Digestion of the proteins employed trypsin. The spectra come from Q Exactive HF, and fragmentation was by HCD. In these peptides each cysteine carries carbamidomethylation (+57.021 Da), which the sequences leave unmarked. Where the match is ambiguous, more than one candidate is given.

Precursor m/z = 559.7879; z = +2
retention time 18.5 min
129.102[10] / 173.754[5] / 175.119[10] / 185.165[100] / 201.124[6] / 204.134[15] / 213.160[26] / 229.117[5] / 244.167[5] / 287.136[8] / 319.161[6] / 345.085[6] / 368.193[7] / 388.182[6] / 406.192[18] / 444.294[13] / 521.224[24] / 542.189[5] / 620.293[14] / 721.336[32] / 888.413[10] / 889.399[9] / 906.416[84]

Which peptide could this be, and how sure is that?
LVGQTVDSDGK
ID confidence: 99%

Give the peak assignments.
a2 (185.165), y9 (906.416), y7 (721.336), b2 (213.160), y5 (521.224), y4 (406.192), y2 (204.134), y6 (620.293), y1-H2O (129.102), y9-H2O (888.413), y9-NH3 (889.399), internal GQT (287.136), y3 (319.161), internal TV (201.124), y4-H2O (388.182)